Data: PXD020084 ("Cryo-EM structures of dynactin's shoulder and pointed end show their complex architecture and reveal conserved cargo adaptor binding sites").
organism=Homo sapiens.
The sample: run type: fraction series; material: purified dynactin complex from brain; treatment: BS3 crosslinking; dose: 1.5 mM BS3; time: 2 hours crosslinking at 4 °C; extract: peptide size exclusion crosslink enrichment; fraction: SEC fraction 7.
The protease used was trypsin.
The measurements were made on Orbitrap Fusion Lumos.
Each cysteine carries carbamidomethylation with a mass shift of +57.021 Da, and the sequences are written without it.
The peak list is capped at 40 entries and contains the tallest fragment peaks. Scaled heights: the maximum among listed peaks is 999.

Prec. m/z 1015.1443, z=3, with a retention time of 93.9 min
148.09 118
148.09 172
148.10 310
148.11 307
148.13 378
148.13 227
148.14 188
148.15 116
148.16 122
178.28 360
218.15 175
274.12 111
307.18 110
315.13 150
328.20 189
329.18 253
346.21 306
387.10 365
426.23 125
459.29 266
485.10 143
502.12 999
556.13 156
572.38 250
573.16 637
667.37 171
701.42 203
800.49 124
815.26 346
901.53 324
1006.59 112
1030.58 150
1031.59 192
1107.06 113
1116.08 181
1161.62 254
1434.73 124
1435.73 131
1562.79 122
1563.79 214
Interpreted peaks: y2 = 218.15, y3 = 346.21, y4 = 459.29, y5 = 572.38, y6 = 701.42, y7 = 800.49, y8 = 901.53, y9 = 1030.58, y10 = 1161.62, y12 = 1434.73, y14 = 1562.79, b3 = 387.10, b4 = 502.12, b5 = 573.16, b7 = 815.26, y3-H2O = 328.20, y3-NH3 = 329.18, b4-NH3 = 485.10, b5-NH3 = 556.13, int CL = 274.12, int DAQ = 315.13, int PLSAG = 426.23, y9+i = 1031.59, y12+i = 1435.73, y14+i = 1563.79
Assignment: CDQ(-17.03)DAQNPLSAGLQGACLMETVELLQAK - 75%; else another sequence or form - 25%